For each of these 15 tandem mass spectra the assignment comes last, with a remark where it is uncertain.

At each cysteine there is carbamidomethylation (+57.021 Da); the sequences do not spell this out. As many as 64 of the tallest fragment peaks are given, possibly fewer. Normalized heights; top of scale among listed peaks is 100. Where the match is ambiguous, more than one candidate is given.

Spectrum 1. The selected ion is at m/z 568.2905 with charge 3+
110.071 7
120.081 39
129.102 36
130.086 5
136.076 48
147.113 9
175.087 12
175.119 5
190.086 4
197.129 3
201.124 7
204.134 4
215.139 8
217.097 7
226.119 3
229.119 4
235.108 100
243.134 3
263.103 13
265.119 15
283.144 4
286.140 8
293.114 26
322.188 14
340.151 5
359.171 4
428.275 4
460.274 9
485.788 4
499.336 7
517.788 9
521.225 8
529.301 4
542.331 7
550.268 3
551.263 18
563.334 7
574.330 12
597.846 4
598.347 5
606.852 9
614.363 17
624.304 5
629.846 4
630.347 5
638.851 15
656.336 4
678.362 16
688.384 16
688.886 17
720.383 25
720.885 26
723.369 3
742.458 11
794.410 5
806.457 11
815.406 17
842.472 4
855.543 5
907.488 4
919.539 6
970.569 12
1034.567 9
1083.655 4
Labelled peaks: {"147.113": "y1", "563.334": "y4", "678.362": "y5", "806.457": "y6", "919.539": "y7", "460.274": "y7^2", "1034.567": "y8", "517.788": "y8^2", "574.330": "y9^2", "638.851": "y10^2", "720.383": "y11^2", "263.103": "b2", "129.102": "y1-H2O", "130.086": "y1-NH3", "499.336": "y4-CH4SO", "614.363": "y5-CH4SO", "742.458": "y6-CH4SO", "855.543": "y7-CH4SO", "428.275": "y7-CH4SO^2", "970.569": "y8-CH4SO", "485.788": "y8-CH4SO^2", "1083.655": "y9-CH4SO", "542.331": "y9-CH4SO^2", "606.852": "y10-CH4SO^2", "629.846": "y10-H2O^2", "688.384": "y11-CH4SO^2", "235.108": "a2", "201.124": "internal-ID-CO", "215.139": "internal-EI-CO", "229.119": "internal-ID", "243.134": "internal-EI", "265.119": "internal-YE-CO", "293.114": "internal-YE", "521.225": "internal-YEID", "120.081": "immonium F", "136.076": "immonium Y", "630.347": "y10-H2O^2 M+1", "688.886": "y11-CH4SO^2 M+1", "720.885": "y11^2 M+1"}
What it could be:
* DFYEIDLKDIM(ox)RK selected as M+1 - 99%
Theoretical neutral mass: 1700.8444 Da | Intensity explained: 79% | Neutral mass: 1701.850 Da (M+1 peak)

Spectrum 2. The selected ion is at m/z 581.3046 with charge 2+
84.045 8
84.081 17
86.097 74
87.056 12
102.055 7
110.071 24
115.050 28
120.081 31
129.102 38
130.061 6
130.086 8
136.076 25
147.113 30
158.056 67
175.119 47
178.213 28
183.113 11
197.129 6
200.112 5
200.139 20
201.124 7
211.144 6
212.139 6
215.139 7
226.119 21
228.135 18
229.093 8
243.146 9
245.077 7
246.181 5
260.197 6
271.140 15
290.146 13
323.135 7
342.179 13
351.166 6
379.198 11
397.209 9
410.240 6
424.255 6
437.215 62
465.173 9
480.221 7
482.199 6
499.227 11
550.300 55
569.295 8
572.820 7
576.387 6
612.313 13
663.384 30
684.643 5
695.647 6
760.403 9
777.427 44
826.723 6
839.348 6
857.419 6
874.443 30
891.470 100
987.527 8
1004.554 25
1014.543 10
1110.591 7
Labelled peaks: {"175.119": "y1", "290.146": "y2", "437.215": "y3", "550.300": "y4", "663.384": "y5", "777.427": "y6", "891.470": "y7", "1004.554": "y8", "760.403": "y6-NH3", "874.443": "y7-NH3", "987.527": "y8-NH3", "200.139": "internal-IN-CO", "228.135": "internal-IN", "229.093": "internal-NN", "342.179": "internal-INN", "86.097": "immonium L/I", "87.056": "immonium N", "120.081": "immonium F"}
What it could be:
* (ac)-N(deam)INNLIFDR - 55%
* (ac)-NINNLIFDR selected as M+1 - 35%
Neutral mass: 1160.595 Da

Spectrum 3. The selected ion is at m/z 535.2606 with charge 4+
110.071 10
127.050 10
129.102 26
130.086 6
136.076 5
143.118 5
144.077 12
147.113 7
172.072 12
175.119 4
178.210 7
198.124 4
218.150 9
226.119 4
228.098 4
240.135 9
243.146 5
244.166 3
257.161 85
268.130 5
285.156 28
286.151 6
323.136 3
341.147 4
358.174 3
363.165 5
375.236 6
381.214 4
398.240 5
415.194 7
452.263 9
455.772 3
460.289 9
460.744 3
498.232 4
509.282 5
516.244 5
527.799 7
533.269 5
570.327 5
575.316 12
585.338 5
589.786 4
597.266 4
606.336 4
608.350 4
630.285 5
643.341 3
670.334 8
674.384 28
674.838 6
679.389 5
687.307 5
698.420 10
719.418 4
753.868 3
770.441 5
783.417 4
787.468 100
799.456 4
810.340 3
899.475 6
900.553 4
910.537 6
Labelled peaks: {"147.113": "y1", "218.150": "y2", "452.263": "y4", "670.334": "y6", "783.417": "y7", "460.744": "y8^2", "589.786": "y10^2", "674.838": "y12^2", "753.868": "y14^2", "286.151": "b2", "415.194": "b3", "516.244": "b4", "630.285": "b5", "687.307": "b6", "129.102": "y1-H2O", "130.086": "y1-NH3", "606.336": "y6-CH4SO", "719.418": "y7-CH4SO", "498.232": "b4-H2O", "110.071": "immonium H"}
What it could be:
* REETNGTGIEEHIAM(ox)PHAK selected as M+2 - 99%
Theoretical neutral mass: 2135.0066 Da | Intensity explained: 23% | Neutral mass: 2137.013 Da (M+2 peak)

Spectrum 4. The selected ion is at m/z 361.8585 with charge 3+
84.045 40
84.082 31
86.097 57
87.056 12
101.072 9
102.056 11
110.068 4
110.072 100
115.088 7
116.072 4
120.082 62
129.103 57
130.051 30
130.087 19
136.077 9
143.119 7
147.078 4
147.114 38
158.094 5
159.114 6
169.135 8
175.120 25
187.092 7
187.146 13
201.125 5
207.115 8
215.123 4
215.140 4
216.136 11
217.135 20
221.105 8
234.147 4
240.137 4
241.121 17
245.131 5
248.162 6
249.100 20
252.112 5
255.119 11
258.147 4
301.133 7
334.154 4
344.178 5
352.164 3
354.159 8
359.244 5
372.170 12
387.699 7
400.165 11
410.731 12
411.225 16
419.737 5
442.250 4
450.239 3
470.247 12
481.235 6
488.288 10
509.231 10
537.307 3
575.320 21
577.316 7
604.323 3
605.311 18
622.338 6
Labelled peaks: nothing assigned
What it could be: unknown
Neutral mass: 1082.554 Da

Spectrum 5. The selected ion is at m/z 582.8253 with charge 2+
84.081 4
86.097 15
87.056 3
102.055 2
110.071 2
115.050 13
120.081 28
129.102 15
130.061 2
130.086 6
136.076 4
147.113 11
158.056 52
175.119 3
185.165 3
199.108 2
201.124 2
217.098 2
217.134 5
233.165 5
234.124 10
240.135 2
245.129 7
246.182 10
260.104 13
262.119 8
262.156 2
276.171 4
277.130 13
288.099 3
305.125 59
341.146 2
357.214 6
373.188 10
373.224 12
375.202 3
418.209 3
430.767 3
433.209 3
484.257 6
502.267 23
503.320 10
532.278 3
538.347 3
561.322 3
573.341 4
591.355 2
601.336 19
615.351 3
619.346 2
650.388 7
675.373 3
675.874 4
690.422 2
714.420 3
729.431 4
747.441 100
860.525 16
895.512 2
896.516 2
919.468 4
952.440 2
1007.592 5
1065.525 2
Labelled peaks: {"147.113": "y1", "246.182": "y2", "503.320": "y4", "650.388": "y5", "747.441": "y6", "860.525": "y7", "430.767": "y7^2", "1007.592": "y8", "129.102": "y1-H2O", "130.086": "y1-NH3", "357.214": "y3-H2O", "729.431": "y6-H2O", "217.134": "internal-PF-CO", "245.129": "internal-PF", "276.171": "internal-FK", "373.224": "internal-PFK", "502.267": "internal-PFKE", "601.336": "internal-PFKEV", "84.081": "immonium K-NH3", "86.097": "immonium L/I", "102.055": "immonium E", "120.081": "immonium F"}
What it could be:
* (ac)-N(deam)FLPFKEVK - 75%
* (ac)-NFLPFKEVK selected as M+1 - 10%
Neutral mass: 1163.636 Da

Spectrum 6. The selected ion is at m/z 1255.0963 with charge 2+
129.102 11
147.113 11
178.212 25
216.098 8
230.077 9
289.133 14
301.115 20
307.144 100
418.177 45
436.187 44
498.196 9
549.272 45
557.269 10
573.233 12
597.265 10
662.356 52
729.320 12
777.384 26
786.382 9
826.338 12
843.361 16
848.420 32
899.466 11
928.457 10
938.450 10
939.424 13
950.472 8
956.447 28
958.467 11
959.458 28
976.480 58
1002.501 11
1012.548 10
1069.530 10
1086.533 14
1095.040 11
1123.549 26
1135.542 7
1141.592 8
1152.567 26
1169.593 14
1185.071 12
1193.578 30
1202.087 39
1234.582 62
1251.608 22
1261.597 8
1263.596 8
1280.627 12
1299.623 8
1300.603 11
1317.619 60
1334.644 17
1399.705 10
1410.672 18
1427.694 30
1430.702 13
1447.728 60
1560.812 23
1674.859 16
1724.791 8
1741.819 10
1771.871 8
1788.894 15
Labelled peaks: nothing assigned
What it could be: not identified
Neutral mass: 2508.178 Da

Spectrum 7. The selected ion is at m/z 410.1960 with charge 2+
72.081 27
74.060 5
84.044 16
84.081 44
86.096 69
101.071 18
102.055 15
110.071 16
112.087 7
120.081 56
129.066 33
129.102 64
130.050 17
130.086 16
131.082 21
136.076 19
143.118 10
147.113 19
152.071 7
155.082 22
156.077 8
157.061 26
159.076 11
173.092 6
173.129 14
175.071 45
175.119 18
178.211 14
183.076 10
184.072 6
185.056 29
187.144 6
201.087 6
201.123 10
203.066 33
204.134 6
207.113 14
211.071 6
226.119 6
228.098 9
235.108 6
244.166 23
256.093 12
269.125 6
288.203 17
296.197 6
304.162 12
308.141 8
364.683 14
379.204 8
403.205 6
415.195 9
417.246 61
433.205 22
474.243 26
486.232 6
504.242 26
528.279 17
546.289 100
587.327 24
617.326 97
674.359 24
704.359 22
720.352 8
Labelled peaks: {"175.119": "y1", "304.162": "y2", "417.246": "y3", "546.289": "y4", "617.326": "y5", "203.066": "b2", "528.279": "y4-H2O", "185.056": "b2-H2O", "256.093": "b3-H2O", "175.071": "a2", "84.044": "immonium E-H2O", "86.096": "immonium L/I", "102.055": "immonium E", "112.087": "immonium R-NH3"}
What it could be:
* SN(deam)AEIER - 99%
Theoretical neutral mass: 818.3770 Da | Intensity explained: 40% | Neutral mass: 818.377 Da

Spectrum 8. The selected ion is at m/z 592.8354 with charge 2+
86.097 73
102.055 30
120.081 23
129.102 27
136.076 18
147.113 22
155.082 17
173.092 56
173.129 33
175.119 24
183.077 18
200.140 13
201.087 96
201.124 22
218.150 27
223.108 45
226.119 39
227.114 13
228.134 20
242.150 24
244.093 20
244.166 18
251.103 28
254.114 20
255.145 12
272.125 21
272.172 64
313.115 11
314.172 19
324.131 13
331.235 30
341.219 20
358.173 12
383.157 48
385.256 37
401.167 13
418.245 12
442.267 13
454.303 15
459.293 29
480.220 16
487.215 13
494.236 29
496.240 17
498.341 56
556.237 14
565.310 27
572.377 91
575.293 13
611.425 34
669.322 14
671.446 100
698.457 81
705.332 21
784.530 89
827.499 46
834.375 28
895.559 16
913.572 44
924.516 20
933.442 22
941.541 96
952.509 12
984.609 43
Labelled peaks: {"175.119": "y1", "272.172": "y2", "385.256": "y3", "498.341": "y4", "611.425": "y5", "698.457": "y6", "827.499": "y7", "941.541": "y8", "255.145": "y2-NH3", "341.219": "y6-NH3^2", "924.516": "y8-NH3", "102.055": "a1", "86.097": "immonium L/I"}
What it could be:
* (ac)-SINESILLPR selected as M+1 - 85%
* none of these - 15%
Theoretical neutral mass: 1182.6608 Da | Intensity explained: 29% | Neutral mass: 1183.656 Da (M+1 peak)

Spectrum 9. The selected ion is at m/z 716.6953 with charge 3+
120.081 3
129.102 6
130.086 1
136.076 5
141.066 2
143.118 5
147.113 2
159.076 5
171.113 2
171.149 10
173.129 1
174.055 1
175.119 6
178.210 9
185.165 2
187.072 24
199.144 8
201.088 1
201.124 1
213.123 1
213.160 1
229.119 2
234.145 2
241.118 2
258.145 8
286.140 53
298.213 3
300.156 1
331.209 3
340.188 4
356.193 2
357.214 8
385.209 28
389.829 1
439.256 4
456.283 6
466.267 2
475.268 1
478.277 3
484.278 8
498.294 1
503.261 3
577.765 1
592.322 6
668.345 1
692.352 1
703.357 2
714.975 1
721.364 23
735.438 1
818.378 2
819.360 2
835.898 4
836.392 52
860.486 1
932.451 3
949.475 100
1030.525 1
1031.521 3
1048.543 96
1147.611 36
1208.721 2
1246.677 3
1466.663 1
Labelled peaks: nothing assigned
What it could be: none found
Neutral mass: 2147.064 Da

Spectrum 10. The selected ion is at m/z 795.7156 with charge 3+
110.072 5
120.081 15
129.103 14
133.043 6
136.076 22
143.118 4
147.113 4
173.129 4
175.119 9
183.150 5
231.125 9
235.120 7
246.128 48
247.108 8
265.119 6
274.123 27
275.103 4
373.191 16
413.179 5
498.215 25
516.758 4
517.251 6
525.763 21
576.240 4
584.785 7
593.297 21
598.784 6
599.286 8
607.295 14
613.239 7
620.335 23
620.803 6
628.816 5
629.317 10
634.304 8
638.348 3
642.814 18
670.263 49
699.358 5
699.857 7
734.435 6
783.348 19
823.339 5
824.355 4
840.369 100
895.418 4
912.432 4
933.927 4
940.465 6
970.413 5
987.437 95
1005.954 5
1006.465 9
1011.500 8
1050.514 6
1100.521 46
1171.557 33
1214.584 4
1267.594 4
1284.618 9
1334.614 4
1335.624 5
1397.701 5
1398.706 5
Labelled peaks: {"175.119": "y1", "498.215": "y3", "613.239": "y4", "670.263": "y5", "783.348": "y6", "840.369": "y7", "987.437": "y8", "1100.521": "y9", "1171.557": "y10", "1334.614": "y11", "274.123": "b2", "373.191": "b3", "638.348": "b5", "1050.514": "b9", "525.763": "b9^2", "607.295": "b10^2", "1284.618": "b11", "642.814": "b11^2", "1397.701": "b12", "699.358": "b12^2", "823.339": "y7-NH3", "970.413": "y8-NH3", "620.335": "b5-H2O", "516.758": "b9-H2O^2", "517.251": "b9-NH3^2", "598.784": "b10-NH3^2", "1267.594": "b11-NH3", "634.304": "b11-NH3^2", "133.043": "a1", "246.128": "a2", "235.120": "internal-HP", "413.179": "internal-PSNN", "576.240": "internal-PSNNY", "110.072": "immonium H", "120.081": "immonium F", "136.076": "immonium Y", "599.286": "b10-NH3^2 M+1", "699.857": "b12^2 M+1", "824.355": "y7-NH3 M+1", "1335.624": "y11 M+1", "1398.706": "b12 M+1"}
What it could be:
* CLVKHPSNNYALFGLGDCYR selected as M+1 - 99%
Theoretical neutral mass: 2383.1202 Da | Intensity explained: 82% | Neutral mass: 2384.125 Da (M+1 peak)

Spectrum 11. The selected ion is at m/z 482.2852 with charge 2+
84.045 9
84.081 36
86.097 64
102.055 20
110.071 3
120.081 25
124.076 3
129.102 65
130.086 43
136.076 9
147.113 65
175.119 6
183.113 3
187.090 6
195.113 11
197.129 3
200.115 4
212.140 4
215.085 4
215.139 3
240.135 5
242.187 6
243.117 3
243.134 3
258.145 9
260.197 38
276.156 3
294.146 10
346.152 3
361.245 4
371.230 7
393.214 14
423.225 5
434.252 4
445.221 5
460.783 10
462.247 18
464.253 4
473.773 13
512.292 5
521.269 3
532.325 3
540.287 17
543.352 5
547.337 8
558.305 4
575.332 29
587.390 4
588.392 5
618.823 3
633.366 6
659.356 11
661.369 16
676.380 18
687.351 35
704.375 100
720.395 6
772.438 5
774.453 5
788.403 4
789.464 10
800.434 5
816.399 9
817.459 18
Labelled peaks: nothing assigned
What it could be: unknown
Neutral mass: 962.556 Da

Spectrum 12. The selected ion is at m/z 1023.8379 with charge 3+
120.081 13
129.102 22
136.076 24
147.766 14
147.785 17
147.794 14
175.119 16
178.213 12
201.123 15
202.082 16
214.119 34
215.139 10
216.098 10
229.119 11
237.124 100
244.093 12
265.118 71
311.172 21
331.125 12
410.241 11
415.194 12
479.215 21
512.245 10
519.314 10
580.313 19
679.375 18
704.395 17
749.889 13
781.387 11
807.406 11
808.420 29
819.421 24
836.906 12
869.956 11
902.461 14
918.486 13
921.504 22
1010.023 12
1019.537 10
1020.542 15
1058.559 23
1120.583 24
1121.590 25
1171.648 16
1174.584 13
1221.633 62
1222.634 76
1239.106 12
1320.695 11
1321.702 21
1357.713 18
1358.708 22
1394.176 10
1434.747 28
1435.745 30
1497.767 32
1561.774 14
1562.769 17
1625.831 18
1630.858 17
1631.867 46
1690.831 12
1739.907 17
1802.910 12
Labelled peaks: nothing assigned
What it could be: no peptide assigned
Neutral mass: 3068.492 Da

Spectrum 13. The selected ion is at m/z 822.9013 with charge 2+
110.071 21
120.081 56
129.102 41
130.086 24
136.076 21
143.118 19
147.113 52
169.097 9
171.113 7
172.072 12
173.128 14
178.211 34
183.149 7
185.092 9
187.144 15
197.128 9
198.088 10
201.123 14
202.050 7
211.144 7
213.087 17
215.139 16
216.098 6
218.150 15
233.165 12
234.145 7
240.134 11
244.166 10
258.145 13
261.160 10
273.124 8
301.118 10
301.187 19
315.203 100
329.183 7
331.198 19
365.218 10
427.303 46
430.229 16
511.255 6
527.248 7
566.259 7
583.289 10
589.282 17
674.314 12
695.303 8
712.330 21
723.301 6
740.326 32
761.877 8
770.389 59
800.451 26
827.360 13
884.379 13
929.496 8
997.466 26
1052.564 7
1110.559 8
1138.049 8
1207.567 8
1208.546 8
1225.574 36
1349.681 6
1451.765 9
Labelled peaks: nothing assigned
What it could be: unknown
Neutral mass: 1643.788 Da

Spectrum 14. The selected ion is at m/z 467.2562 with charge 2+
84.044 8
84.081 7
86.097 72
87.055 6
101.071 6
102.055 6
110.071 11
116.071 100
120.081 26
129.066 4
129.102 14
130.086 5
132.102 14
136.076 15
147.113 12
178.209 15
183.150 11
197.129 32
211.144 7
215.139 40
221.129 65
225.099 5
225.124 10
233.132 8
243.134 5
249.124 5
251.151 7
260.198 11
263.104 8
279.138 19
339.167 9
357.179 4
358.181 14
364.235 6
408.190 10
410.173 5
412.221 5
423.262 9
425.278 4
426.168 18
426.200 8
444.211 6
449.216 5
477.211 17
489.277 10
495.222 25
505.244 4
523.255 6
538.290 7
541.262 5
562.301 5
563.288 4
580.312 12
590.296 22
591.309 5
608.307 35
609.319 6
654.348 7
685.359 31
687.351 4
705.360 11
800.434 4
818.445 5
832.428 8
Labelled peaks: nothing assigned
What it could be: none found
Neutral mass: 932.498 Da

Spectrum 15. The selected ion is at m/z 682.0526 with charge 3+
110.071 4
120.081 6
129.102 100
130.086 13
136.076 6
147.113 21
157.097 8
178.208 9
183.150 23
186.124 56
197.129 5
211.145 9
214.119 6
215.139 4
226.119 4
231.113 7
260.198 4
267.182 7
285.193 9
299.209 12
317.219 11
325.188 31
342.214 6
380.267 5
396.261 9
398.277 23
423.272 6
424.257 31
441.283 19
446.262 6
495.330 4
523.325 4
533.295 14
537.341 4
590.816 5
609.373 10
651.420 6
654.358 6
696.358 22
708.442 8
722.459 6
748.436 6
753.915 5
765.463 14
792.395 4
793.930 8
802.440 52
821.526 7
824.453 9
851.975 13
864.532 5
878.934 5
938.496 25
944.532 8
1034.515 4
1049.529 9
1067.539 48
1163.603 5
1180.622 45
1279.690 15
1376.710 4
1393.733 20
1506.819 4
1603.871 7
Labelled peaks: {"147.113": "y1", "260.198": "y2", "317.219": "y3", "446.262": "y4", "533.295": "y5", "696.358": "y6", "824.453": "y7", "938.496": "y8", "1067.539": "y9", "1180.622": "y10", "590.816": "y10^2", "1279.690": "y11", "1393.733": "y12", "1506.819": "y13", "753.915": "y13^2", "1603.871": "y14", "802.440": "y14^2", "851.975": "y15^2", "944.532": "y17^2", "537.341": "b5", "129.102": "y1-H2O", "130.086": "y1-NH3", "299.209": "y3-H2O", "1049.529": "y9-H2O", "1163.603": "y10-NH3", "1376.710": "y12-NH3", "793.930": "y14-NH3^2", "183.150": "internal-PI-CO", "186.124": "internal-GK", "197.129": "internal-VP", "211.145": "internal-PI", "214.119": "internal-NV", "285.193": "internal-GKV", "325.188": "internal-PIN", "424.257": "internal-VPIN", "136.076": "immonium Y"}
What it could be:
* (ac)-IGKVPINVIENKYSEGLK selected as M+1 - 90%
Theoretical neutral mass: 2042.1412 Da | Intensity explained: 76% | Neutral mass: 2043.136 Da (M+1 peak)

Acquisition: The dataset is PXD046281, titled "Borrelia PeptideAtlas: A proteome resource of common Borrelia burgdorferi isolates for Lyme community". Sample origin: Borreliella burgdorferi.